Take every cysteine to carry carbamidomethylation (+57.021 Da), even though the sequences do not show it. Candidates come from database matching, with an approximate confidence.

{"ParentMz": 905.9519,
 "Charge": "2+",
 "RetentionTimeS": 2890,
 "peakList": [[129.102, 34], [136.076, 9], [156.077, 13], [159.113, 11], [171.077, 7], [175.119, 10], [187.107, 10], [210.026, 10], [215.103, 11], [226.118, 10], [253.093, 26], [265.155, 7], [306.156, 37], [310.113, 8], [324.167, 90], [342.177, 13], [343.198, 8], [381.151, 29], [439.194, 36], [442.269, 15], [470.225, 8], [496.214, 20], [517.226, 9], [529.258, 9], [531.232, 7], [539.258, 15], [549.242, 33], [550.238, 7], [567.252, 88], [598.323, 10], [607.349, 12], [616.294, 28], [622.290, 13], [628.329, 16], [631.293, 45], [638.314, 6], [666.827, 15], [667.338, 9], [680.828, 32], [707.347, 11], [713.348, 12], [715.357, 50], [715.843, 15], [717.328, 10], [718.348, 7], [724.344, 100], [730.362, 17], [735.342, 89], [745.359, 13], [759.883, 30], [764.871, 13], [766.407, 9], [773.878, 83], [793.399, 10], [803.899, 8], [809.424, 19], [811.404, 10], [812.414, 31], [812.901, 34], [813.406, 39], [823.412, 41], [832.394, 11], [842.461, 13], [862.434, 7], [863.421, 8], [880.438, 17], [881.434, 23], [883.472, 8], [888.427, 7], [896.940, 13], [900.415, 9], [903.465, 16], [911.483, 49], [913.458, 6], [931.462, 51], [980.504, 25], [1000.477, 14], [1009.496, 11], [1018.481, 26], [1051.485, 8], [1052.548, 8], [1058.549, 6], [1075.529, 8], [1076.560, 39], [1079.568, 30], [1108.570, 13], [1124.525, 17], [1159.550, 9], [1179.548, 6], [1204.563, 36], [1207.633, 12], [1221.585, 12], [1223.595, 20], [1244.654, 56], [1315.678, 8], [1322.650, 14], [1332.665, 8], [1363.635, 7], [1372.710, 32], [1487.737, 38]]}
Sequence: SVHN[Deamidated]GAPAPVSGEKDVVF
Est. probability: 0.99
Molecular formula: C80H123N21O27 | Calculated monoisotopic mass: 1809.8897 Da | Precursor mass error: -0.3 ppm | Backbone bonds with an ion: 14 of 17 | Protein: Collagen alpha-3(VI) chain (COL6A3, P12111) | Neutral mass: 1809.889 Da | Order not fixed by the main ion series: P7-A8, S11-E13
Ion assignments:
159.113  a2
187.107  b2
215.103  int DV
226.118  int GAP
253.093  int HN[Deamidated]
265.155  y2
306.156  b3-H2O
310.113  int HN[Deamidated]G
324.167  b3
343.198  int KDV
381.151  int HN[Deamidated]GA
439.194  b4
442.269  int KDVV
470.225  int PVSGE
496.214  b5
529.258  b12-H2O++
539.258  a6
549.242  b6-H2O
567.252  b6
598.323  int PVSGEK
607.349  y5
666.827  b14++
707.347  a8
717.328  b8-H2O
724.344  b15++
735.342  b8
764.871  b16-H2O++
773.878  b16++
803.899  y16-H2O++
812.901  y16++
813.406  y16++ isotope
823.412  b17++
832.394  b9
862.434  y17++
863.421  y8-NH3
880.438  y8
896.940  parent-H2O++
903.465  a10
913.458  b10-H2O
931.462  b10
1000.477  b11-H2O
1058.549  y10-H2O
1076.560  y10
1204.563  b13
1244.654  y12
1315.678  y13
1332.665  b14
1372.710  y14
1487.737  y15

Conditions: The sample originates from Homo sapiens. Conditions of this sample: material: lung tissue; clinical group: lung adenocarcinoma tumor; method: nanoLC-MS/MS, Q Exactive Plus, data-dependent, label-free. Which fragmentation method? HCD.